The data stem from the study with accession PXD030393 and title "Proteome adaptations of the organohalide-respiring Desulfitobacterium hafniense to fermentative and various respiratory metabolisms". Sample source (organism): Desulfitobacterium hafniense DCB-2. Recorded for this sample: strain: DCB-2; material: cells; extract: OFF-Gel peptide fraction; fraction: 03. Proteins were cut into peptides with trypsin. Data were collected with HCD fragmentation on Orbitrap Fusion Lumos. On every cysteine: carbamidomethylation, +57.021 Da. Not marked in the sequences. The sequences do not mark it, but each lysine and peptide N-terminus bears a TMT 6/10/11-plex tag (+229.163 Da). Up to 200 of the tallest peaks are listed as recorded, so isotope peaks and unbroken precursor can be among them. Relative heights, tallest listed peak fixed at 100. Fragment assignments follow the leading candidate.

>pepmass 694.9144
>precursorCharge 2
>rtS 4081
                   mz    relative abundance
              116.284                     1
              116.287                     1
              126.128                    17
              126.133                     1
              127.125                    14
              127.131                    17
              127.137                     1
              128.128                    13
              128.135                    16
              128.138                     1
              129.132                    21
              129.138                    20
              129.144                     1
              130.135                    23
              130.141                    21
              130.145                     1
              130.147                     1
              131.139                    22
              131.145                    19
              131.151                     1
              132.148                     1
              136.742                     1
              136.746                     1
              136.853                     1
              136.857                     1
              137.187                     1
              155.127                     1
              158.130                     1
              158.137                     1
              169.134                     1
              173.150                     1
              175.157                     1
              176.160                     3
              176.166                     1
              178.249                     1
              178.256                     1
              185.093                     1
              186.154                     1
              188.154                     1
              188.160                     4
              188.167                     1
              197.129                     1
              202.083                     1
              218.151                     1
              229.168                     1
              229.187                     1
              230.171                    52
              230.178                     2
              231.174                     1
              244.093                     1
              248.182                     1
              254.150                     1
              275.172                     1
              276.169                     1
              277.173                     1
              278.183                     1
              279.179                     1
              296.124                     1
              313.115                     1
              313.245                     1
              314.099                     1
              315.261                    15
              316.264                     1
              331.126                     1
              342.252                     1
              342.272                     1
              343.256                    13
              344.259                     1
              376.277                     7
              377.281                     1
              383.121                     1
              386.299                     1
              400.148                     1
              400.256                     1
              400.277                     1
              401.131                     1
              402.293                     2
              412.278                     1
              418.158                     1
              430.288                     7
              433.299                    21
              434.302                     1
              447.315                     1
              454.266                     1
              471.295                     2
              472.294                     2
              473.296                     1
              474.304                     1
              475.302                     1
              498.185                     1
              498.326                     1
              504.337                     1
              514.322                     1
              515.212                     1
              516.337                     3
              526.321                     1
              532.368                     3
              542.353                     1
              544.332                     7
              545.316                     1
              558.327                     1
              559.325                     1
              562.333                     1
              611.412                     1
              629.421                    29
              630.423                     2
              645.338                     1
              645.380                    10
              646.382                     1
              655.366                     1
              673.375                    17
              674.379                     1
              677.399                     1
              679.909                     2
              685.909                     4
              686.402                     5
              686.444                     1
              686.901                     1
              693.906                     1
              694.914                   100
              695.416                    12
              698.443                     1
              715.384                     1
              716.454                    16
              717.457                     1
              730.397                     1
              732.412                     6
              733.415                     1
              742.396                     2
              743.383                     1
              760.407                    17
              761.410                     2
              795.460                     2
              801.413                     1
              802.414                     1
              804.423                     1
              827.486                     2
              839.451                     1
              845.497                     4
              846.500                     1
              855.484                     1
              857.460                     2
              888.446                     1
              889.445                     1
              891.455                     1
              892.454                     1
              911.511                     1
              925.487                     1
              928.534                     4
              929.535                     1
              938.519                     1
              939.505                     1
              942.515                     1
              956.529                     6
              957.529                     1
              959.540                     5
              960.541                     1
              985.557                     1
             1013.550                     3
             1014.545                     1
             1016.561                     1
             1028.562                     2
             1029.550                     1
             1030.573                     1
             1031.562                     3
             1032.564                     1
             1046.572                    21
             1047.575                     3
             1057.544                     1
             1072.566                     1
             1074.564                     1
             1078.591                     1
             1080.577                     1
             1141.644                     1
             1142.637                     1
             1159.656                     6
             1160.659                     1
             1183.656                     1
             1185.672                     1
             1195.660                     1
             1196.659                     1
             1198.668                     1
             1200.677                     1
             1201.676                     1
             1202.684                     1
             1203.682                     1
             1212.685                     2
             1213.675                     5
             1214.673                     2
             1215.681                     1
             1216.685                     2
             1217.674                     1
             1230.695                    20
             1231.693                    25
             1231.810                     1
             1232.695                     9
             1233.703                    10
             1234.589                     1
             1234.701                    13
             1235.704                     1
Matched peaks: 126.128 (tag reporter), 126.133 (tag reporter), 127.125 (tag reporter), 127.131 (tag reporter), 127.137 (tag reporter), 128.128 (tag reporter), 128.135 (tag reporter), 128.138 (tag reporter), 129.132 (tag reporter), 129.138 (tag reporter), 129.144 (tag reporter), 130.135 (tag reporter), 130.141 (tag reporter), 130.145 (tag reporter), 130.147 (tag reporter), 131.139 (tag reporter), 131.145 (tag reporter), 131.151 (tag reporter), 132.148 (tag reporter 13C), 169.134 (internal PV-28), 185.093 (internal SP), 197.129 (internal PV), 202.083 (internal SN), 230.171 (intact tag), 231.174 (intact tag 13C), 244.093 (internal NE), 254.150 (internal PVG), 313.115 (internal SNE-18), 315.261 (a1), 316.264 (a1 13C), 331.126 (internal SNE), 343.256 (b1), 344.259 (b1 13C), 376.277 (y1), 377.281 (y1 13C), 402.293 (a2), 412.278 (b2-18), 418.158 (internal SNES), 430.288 (b2), 433.299 (y2), 434.302 (y2 13C), 516.337 (a3), 526.321 (b3-18), 532.368 (y3), 544.332 (b3), 611.412 (y4-18), 629.421 (y4), 630.423 (y4 13C), 645.380 (a4), 646.382 (a4 13C), 655.366 (b4-18), 673.375 (b4), 674.379 (b4 13C), 685.909 (prec-18^2+), 686.402 (prec-17^2+), 686.901 (prec-17^2+ 13C), 694.914 (prec^2+), 695.416 (prec^2+ 13C), 698.443 (y5-18), 716.454 (y5), 717.457 (y5 13C), 732.412 (a5), 733.415 (a5 13C), 742.396 (b5-18), 743.383 (b5-17), 760.407 (b5), 761.410 (b5 13C), 827.486 (y6-18), 839.451 (b6-18), 845.497 (y6), 846.500 (y6 13C), 857.460 (b6), 928.534 (a7), 929.535 (a7 13C), 938.519 (b7-18), 939.505 (b7-17), 942.515 (y7-17), 956.529 (b7), 957.529 (b7 13C), 959.540 (y7), 960.541 (y7 13C), 985.557 (a8), 1013.550 (b8), 1014.545 (b8 13C), 1028.562 (y8-18), 1029.550 (y8-17), 1046.572 (y8), 1047.575 (y8 13C)
Interpretation: ISNESPVGK 0.99
Modified residues: only the fixed ones | Error: +4.7 ppm | Intensity explained: 79% | Cleavages seen: 8 of 8 | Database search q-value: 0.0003 | Source protein: Transcription elongation factor GreA (greA, B8FZE7) | Organism: Desulfitobacterium hafniense | Observed mass: 1387.814 Da